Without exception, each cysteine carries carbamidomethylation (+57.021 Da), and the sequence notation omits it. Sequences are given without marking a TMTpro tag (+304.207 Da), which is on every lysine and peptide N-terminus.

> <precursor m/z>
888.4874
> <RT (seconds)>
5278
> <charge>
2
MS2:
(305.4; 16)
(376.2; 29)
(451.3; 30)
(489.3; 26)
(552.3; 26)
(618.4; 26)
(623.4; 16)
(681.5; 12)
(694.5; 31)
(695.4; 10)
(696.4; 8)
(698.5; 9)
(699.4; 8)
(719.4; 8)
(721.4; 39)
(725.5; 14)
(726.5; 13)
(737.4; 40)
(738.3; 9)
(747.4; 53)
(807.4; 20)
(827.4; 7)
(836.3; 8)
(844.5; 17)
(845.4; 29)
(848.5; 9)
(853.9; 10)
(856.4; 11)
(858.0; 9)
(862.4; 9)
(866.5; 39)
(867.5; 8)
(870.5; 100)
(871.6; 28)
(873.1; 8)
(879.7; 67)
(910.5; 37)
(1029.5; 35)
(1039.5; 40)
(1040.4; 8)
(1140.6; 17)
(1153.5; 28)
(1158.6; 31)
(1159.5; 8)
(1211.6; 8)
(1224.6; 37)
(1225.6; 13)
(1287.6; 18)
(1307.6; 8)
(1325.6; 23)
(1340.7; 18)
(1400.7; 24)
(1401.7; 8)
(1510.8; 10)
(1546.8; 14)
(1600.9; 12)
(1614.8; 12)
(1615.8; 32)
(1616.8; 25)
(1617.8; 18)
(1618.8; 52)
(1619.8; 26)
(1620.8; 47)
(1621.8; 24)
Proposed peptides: {"ALEEYENATK": "firm"}
Modified residues: only the fixed ones; Chemical formula: C66[13C]14H128N14[15N]4O26; Theoretical neutral mass: 1774.9598 Da; Precursor mass error: +0.2 ppm; Bond coverage: 9 of 9; Source protein: Intraflagellar transport protein 56 (IFT56, A0AVF1); Residues: 76-85; Measured neutral mass: 1774.960 Da
Identified fragments: b1 = 376.2, y1 = 451.3, b2 = 489.3, y2 = 552.3, b3 = 618.4, y3 = 623.4, a4 or y4-H2O = 719.4, y4 = 737.4, y4 M+1 = 738.3, b4 = 747.4, y5-H2O = 848.5, y5 = 866.5, y5 M+1 = 867.5, parent-H2O^2+ = 879.7, b5 = 910.5, y6 = 1029.5, b6 = 1039.5, b6 M+1 = 1040.4, y7-H2O = 1140.6, b7 = 1153.5, y7 = 1158.6, y7 M+1 = 1159.5, b8 = 1224.6, b8 M+1 = 1225.6, y8 = 1287.6, b9-H2O = 1307.6, b9 = 1325.6, y9 = 1400.7, y9 M+1 = 1401.7

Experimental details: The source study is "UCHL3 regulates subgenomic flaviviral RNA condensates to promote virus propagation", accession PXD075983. The material is from Homo sapiens. Sample details: strain: HEK293; material: streptavidin pulldown of cell lysate; extract: biotinylated proteins (BASU proximity labelling, streptavidin enrichment); mixed conditions: ZIKV sfRNA-BoxB or control RNA motif, Zika virus or mock infection. enzyme=trypsin. Spectra from Q Exactive HF, fragmentation method CID. The fragment scans are low resolution (about ±0.5 m/z).